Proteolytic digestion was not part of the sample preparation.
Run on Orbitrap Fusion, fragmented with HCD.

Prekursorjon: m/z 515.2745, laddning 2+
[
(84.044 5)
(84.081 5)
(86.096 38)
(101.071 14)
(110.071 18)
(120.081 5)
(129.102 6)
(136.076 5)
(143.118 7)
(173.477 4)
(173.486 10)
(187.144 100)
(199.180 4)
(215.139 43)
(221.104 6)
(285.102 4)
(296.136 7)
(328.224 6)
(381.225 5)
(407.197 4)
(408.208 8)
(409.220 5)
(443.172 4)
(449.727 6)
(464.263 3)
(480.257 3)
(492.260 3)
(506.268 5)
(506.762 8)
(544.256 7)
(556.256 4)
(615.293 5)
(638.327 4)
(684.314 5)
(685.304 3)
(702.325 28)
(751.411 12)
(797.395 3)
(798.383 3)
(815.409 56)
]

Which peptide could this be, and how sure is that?
* TLLSAHM(ox)QL: confident

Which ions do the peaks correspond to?
y(3): 407.197
y(4): 544.256
y(5): 615.293
y(6): 702.325
y(7): 815.409
y(7)++: 408.208
b(2): 215.139
b(3): 328.224
b(8)++: 449.727
y(4)-CH4SO: 480.257
y(6)-CH4SO: 638.327
y(6)-H2O: 684.314
y(6)-NH3: 685.304
y(7)-CH4SO: 751.411
y(7)-H2O: 797.395
y(7)-NH3: 798.383
a(2): 187.144
prec-H2O++: 506.268
prec-NH3++: 506.762
int(HM(ox)): 285.102
int(SAH): 296.136
int(LSAH): 409.220
int(SAHM(ox)): 443.172
Q-NH3 immonium: 84.044
L/I immonium: 86.096
Q immonium: 101.071
H immonium: 110.071

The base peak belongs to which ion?
Assignment for m/z 187.144: a(2), i.e. the first 2 residues (TL), charge 1+, minus CO.